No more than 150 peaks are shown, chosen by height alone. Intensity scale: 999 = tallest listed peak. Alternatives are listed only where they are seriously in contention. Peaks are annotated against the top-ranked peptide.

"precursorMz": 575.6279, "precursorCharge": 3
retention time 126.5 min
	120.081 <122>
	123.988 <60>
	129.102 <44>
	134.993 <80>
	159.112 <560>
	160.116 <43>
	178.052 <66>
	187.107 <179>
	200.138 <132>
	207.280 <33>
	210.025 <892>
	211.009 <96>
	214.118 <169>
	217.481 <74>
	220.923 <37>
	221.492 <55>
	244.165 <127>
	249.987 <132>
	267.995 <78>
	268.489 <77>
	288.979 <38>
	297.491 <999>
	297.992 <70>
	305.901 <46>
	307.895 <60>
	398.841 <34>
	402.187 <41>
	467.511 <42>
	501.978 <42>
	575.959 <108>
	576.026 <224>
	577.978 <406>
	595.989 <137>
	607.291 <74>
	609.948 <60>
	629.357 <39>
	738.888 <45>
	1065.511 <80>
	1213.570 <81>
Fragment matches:
159.112 → a2
187.107 → b2
244.165 → y2
120.081 → imm. F
1065.511 → y9
129.102 → y1-H2O
160.116 → a2 iso1
629.357 → y6
Best hit: SVVNIFC(+57.02)EFEGKAPK
Reliability: fairly high
Modifications: carbamidomethylation on C7
Formula: C78H121N19O23S
Theoretical neutral mass: 1723.8603 Da
Bond coverage: 4 of 14
Precursor neutral mass: 1723.862 Da
Residues the ladder does not order: S1-V2, V3-F6, C7-F9, E10-A13, P14-K15

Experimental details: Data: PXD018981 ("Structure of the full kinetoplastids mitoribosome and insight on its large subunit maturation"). Species listed for the study: Leishmania tarentolae and Trypanosoma cruzi cruzi. Cleaved with trypsin. Acquired on Q Exactive.